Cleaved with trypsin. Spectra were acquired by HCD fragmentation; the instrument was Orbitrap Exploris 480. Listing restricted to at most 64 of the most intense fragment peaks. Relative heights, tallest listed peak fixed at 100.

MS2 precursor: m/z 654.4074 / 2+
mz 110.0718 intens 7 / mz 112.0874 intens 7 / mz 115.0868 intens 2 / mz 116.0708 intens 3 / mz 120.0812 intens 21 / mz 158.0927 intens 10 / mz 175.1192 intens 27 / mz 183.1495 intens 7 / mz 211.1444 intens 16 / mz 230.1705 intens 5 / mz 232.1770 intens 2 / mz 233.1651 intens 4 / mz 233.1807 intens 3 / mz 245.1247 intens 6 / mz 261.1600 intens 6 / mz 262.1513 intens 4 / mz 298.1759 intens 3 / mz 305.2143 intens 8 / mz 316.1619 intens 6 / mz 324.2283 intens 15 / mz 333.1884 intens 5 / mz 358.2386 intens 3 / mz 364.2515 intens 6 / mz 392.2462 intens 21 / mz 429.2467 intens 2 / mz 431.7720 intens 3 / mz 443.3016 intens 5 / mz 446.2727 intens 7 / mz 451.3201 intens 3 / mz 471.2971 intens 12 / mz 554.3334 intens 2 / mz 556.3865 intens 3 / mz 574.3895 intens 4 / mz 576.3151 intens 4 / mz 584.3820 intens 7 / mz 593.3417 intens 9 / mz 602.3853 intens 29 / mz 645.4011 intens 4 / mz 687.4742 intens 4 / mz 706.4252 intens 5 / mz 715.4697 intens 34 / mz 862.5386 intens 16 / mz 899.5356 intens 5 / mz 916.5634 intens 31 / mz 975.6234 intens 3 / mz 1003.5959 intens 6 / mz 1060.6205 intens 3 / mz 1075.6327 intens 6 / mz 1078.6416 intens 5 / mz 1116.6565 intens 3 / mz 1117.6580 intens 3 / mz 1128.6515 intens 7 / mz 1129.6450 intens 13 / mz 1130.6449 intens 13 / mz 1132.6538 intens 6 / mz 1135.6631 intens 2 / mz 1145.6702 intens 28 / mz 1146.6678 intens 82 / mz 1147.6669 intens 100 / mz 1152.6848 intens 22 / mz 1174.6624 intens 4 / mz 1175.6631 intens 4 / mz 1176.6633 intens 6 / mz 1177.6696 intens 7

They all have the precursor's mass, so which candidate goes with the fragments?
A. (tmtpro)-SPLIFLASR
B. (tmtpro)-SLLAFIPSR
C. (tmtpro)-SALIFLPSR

A, which is (tmtpro)-SPLIFLASR. A count of matched b and y ions gives 12 for A, 4 for B and 4 for C.

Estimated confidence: 99%
Labelled peaks: y1 = 175.1192; y2 = 262.1513; y3 = 333.1884; y4 = 446.2727; y5 = 593.3417; y6 = 706.4252; y8 = 916.5634; b1 = 392.2462; b3 = 602.3853; b4 = 715.4697; b5 = 862.5386; b6 = 975.6234; y1-NH3 = 158.0927; y2-NH3 = 245.1247; y3-NH3 = 316.1619; y4-NH3 = 429.2467; y5-NH3 = 576.3151; y8-NH3 = 899.5356; a1 = 364.2515; a3 = 574.3895; a4 = 687.4742; prec-H2O²⁺ = 645.4011; int(PLI) = 324.2283; int(PLIF) = 471.2971; int(PLIFL) = 584.3820; imm(R-NH3) = 112.0874; imm(F) = 120.0812; cleaved tag = 305.2143